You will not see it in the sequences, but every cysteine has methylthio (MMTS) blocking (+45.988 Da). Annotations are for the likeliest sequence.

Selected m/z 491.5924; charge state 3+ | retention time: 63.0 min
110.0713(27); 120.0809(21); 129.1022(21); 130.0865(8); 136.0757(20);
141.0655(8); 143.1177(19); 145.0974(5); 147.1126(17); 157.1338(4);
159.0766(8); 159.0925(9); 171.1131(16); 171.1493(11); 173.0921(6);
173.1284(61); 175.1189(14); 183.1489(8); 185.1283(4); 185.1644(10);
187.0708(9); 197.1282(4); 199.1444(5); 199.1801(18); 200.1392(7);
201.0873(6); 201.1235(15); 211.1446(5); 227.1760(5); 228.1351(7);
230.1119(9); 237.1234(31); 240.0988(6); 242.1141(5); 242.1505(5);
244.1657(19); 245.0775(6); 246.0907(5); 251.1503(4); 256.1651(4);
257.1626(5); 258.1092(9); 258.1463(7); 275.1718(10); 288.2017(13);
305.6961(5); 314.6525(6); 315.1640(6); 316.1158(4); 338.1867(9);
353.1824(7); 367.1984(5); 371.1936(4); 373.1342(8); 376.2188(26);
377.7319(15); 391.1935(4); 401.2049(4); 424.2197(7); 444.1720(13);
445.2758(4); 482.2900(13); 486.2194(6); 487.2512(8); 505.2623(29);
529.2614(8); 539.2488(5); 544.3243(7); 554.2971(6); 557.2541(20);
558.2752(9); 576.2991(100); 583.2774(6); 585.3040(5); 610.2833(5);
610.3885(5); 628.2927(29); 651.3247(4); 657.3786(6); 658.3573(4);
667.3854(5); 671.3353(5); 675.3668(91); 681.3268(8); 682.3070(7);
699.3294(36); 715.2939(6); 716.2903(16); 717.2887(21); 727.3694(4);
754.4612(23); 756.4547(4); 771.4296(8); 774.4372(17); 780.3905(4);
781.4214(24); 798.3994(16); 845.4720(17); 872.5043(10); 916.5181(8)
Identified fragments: 147.1126 (y1 +K) | 774.4372 (y7) | 845.4720 (y8 +A) | 916.5181 (y9 +A) | 187.0708 (b2 +AD) | 258.1092 (b3 +A) | 373.1342 (b4 +D) | 486.2194 (b5 +L) | 557.2541 (b6 +A) | 628.2927 (b7 +A) | 699.3294 (b8 +A) | 129.1022 (y1-H2O) | 130.0865 (y1-NH3) | 240.0988 (b3-H2O) | 539.2488 (b6-H2O) | 610.2833 (b7-H2O) | 681.3268 (b8-H2O) | 159.0766 (a2) | 230.1119 (a3) | 529.2614 (a6) | 671.3353 (a8)
Peptide: ADADLAAATGLEQVK - 0.95
Molecular formula: C62H105N17O24
Theoretical neutral mass: 1471.7518 Da
Precursor mass error: +2.4 ppm
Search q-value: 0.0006
Precursor neutral mass: 1471.755 Da

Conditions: Taxonomy: Rattus norvegicus. Experimental condition: strain: BXH6 recombinant inbred; material: liver; genotype: wild type. Proteins were proteolysed with trypsin. Fragmentation by HCD; spectra measured on Orbitrap Exploris 480.